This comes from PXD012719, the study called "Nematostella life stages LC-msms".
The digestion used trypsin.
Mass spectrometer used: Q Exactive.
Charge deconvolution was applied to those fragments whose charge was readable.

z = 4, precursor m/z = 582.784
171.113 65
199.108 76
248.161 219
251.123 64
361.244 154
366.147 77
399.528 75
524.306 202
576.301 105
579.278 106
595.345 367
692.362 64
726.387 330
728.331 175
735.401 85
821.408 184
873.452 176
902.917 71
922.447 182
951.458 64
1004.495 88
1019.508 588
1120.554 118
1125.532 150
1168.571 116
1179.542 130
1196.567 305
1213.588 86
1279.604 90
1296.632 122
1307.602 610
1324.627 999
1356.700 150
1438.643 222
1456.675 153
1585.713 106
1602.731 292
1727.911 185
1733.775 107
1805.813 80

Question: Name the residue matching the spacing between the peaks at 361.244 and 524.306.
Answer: A gap of 163.062 fits tyrosine (Y), residue mass 163.063.

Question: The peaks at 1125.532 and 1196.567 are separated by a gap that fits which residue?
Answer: Gap 71.035: alanine (A), residue mass 71.037.

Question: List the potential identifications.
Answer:
1. KASKEEWEHAQMFMAYLTK (99%)

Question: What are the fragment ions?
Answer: 248.16 y2; 361.24 y3; 366.15 internal MAY; 399.53 b10^3+; 524.31 y4; 595.35 y5; 726.39 y6; 728.33 b12^2+; 873.45 y7; 902.92 b15^2+; 1004.50 y8; 1125.53 b9; 1168.57 a10; 1179.54 b10-17; 1196.57 b10; 1296.63 a11; 1307.60 b11-17; 1324.63 b11; 1438.64 b12-17; 1585.71 b13-17; 1602.73 b13; 1733.78 b14

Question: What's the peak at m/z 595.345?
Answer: The peak at m/z 595.345 comes from y5, that is, the last 5 residues (AYLTK), charge 1+.

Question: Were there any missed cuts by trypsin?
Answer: The missed-cleavage count is 2, with no cut after K1 and K4.